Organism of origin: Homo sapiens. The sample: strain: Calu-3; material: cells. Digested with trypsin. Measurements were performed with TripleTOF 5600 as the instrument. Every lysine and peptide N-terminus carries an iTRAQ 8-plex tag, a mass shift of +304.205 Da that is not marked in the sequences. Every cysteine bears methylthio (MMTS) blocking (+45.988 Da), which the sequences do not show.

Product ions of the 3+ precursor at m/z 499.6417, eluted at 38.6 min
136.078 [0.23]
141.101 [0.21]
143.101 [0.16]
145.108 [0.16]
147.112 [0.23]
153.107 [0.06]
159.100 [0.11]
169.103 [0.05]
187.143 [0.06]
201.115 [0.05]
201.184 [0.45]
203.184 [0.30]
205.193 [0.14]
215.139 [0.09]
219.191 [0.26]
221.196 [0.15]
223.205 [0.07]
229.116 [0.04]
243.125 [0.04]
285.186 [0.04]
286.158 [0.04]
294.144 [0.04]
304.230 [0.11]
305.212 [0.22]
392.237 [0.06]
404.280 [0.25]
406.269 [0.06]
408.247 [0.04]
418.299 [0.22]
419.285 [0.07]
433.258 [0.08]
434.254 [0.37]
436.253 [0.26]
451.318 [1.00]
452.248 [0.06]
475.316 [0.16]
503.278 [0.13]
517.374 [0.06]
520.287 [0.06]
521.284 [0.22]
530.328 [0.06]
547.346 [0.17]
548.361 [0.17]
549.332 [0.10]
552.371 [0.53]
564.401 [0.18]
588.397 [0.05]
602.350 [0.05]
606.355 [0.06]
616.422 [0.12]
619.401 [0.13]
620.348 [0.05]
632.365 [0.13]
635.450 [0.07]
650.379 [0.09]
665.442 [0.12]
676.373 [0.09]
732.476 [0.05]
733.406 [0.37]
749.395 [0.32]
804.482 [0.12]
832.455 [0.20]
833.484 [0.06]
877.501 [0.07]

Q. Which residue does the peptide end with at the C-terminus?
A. K (lysine).

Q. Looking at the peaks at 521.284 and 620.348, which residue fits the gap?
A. The gap comes to 99.064. The residue that fits is valine (V), residue mass 99.068.

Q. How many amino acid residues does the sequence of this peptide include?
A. Peptide length = 8 residues.

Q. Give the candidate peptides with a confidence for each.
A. ESVELALK, probability 0.98

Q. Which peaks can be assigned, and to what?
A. y(1) = 451.318; b(1) = 434.254; b(4) = 749.395; b(2) = 521.284; intact tag = 305.212; y(2) = 564.401; b(2)-H2O = 503.278; b(3)-H2O = 602.350; b(3) = 620.348

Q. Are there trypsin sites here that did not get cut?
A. No missed cleavages.

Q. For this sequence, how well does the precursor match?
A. m/z (calc) = 499.6430; error = -2.6 ppm.

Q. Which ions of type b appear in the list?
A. b1, b2, b3 and b4.